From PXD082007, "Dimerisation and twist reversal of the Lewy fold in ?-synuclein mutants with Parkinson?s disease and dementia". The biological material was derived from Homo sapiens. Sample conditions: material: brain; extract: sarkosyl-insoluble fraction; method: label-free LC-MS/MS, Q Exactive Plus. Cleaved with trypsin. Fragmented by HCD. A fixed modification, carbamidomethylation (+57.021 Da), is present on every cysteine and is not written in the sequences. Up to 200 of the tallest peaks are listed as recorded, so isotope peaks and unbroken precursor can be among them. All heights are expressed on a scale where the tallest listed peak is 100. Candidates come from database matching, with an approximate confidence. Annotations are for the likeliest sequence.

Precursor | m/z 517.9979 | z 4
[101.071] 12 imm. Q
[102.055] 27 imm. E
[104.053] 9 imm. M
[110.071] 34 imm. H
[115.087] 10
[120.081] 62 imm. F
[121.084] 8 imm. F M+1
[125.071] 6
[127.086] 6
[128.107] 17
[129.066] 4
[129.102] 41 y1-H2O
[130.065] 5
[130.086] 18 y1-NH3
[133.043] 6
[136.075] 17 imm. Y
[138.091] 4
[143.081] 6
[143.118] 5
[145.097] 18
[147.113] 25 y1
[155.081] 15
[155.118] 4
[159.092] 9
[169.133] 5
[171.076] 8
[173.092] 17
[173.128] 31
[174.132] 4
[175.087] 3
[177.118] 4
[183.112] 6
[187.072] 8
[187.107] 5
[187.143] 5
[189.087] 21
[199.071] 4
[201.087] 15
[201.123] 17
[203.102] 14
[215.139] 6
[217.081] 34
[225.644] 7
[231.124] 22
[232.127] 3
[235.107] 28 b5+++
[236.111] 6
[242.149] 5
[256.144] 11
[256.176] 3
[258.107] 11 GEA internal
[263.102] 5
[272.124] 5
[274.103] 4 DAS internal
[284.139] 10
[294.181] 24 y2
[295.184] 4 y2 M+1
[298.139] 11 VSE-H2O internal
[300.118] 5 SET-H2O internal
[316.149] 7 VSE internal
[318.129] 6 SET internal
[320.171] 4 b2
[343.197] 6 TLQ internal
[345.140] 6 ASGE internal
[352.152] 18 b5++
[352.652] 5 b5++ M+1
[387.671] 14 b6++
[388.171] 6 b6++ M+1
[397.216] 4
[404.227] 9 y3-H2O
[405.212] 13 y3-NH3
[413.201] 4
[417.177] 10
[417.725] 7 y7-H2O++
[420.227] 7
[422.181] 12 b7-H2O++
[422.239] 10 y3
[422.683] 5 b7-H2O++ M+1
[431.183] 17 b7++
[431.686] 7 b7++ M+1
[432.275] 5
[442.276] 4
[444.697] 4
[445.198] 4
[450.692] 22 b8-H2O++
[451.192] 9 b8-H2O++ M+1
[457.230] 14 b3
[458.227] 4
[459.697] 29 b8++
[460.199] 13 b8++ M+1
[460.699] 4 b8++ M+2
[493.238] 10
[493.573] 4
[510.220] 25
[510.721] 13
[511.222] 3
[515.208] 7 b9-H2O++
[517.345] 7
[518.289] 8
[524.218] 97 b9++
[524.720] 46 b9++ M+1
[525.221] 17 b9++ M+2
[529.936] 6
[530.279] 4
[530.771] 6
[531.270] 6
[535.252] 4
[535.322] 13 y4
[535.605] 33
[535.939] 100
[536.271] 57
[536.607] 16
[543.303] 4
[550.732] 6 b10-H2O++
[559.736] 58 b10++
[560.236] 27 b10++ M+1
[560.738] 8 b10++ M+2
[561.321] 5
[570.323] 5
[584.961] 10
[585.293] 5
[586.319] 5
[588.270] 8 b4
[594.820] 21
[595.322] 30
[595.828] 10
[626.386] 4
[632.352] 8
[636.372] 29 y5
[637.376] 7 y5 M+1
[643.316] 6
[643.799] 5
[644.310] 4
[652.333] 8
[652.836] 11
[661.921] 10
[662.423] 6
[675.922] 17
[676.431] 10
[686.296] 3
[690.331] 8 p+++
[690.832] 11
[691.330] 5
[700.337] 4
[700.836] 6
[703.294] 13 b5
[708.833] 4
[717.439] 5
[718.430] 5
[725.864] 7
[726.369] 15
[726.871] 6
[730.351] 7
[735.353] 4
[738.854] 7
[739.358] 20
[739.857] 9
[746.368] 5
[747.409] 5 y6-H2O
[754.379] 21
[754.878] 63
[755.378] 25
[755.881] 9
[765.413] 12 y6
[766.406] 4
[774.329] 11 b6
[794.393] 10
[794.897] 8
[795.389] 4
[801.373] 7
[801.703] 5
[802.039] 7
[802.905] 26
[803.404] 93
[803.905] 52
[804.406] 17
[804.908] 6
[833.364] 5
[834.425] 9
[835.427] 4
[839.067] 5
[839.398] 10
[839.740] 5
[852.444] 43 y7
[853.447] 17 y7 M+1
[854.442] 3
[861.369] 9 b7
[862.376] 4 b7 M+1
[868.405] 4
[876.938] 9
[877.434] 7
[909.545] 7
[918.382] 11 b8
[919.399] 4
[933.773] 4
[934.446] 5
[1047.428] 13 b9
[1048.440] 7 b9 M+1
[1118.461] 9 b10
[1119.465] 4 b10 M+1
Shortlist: {"RYHMDASGEAVSETLQFK": 0.99}
Mods: none
Chemical formula: C89H137N25O30S
Calculated mass: 2067.9684 Da
Intensity explained: 42%
Organism: Homo sapiens
Precursor neutral mass: 2067.962 Da